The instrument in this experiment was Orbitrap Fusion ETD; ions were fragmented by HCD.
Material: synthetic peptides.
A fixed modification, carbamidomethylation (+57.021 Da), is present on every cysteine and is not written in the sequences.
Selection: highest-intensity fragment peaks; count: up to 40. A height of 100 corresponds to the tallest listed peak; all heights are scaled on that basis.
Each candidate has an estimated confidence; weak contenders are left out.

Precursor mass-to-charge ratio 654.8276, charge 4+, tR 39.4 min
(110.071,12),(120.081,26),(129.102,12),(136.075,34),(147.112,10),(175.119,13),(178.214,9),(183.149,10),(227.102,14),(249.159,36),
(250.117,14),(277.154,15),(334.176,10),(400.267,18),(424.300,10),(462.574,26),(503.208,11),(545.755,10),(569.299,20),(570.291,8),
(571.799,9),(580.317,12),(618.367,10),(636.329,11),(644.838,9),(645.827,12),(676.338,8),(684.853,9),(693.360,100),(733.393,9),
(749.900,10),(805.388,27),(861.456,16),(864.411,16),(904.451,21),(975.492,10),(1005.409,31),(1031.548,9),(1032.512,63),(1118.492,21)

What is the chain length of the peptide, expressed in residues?
The peptide is 23 residues long.

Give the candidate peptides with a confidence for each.
AMSSHFTQDLLPEQGIQDAFPKR, almost certain

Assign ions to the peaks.
Imm-H (110.071) | Imm-F (120.081) | y1 (175.119) | internal PE (227.102) | y3 (400.267) | y12(3+) (462.574) | b9(2+) (503.208) | y10-NH3(2+) (571.799) | y10(2+) (580.317) | y5 (618.367) | y11-NH3(2+) (636.329) | y11(2+) (644.838) | y12-NH3(2+) (684.853) | y12(2+) (693.360) | y6 (733.393) | y13(2+) (749.900) | y21(3+) (805.388) | y7 (861.456) | b9 (1005.409) | y9 (1031.548) | b10 (1118.492)

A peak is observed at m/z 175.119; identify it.
Ion: y1. m/z: 175.119. Corresponds to the last residue (R), charge 1+.